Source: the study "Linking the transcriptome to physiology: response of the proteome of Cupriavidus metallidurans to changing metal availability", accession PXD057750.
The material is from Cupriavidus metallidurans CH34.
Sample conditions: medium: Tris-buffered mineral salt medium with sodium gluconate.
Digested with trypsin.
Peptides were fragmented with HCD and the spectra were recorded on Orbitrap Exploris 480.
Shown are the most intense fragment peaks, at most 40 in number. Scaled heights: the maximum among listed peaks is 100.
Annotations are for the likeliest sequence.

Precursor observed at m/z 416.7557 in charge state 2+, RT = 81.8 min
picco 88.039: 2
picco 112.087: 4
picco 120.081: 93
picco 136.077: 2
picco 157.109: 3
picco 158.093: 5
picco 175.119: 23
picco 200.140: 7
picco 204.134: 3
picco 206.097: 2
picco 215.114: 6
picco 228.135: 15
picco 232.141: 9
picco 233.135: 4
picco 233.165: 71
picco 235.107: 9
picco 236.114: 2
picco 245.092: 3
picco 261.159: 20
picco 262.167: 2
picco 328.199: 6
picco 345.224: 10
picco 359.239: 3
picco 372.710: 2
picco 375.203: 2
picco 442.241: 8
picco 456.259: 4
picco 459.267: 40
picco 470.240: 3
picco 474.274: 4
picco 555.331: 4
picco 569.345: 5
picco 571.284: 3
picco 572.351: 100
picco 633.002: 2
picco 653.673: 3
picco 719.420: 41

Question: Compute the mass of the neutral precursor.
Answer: First m/z − 1.00728, then × 2: 831.497 Da.

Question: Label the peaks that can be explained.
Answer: 175.119 y1+; 232.141 y2+; 345.224 y3+; 459.267 y4+; 572.351 y5+; 719.420 y6+; 261.159 b2+; 157.109 y1-H2O+; 158.093 y1-NH3+; 215.114 y2-NH3+; 328.199 y3-NH3+; 442.241 y4-NH3+; 555.331 y5-NH3+; 233.165 a2+; 200.140 int. LN-CO; 228.135 int. LN; 375.203 int. FLN; 112.087 R-NH3 immonium; 120.081 F immonium

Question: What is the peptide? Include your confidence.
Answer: LFLNIGR
Estimated probability: 0.99
Also possible: none found

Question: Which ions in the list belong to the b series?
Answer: b2.

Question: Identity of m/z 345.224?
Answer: The ion at m/z 345.224 is y3+, corresponding to the last 3 residues (IGR), charge 1+.

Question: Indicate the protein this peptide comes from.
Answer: BLUF domain-containing protein (Rmet_3989, Q1LG69), residues 61 to 67.